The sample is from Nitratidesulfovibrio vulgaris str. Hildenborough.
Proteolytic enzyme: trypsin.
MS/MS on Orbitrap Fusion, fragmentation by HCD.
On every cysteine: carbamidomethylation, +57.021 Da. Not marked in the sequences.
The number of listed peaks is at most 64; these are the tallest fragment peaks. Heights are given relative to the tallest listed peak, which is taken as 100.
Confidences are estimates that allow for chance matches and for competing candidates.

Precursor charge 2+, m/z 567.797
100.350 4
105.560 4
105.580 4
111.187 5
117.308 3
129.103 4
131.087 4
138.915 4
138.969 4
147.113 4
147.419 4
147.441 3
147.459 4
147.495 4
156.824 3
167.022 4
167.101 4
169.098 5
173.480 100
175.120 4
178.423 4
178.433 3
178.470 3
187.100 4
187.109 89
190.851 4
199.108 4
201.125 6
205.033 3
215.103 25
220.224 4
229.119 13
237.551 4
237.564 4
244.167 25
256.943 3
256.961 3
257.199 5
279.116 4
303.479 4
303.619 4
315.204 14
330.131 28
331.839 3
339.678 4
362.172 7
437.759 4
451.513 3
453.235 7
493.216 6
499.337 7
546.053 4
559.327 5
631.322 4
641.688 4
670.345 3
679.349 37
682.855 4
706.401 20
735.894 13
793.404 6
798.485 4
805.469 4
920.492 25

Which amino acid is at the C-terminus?
Lysine, symbol K.

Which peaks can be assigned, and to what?
129.103 y1-H2O; 147.113 y1; 187.109 a2; 215.103 b2; 244.167 y2; 315.204 y3; 330.131 b3; 362.172 int(DVF); 493.216 int(DVFM); 559.327 y5; 706.401 y6; 805.469 y7; 920.492 y8

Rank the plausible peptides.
{"DVDVFMIAPK": "99%"}

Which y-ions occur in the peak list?
y1, y2, y3, y5, y6, y7 and y8.

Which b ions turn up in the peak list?
b2 and b3.

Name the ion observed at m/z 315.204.
Assignment for m/z 315.204: y3, i.e. the last 3 residues (APK), charge 1+.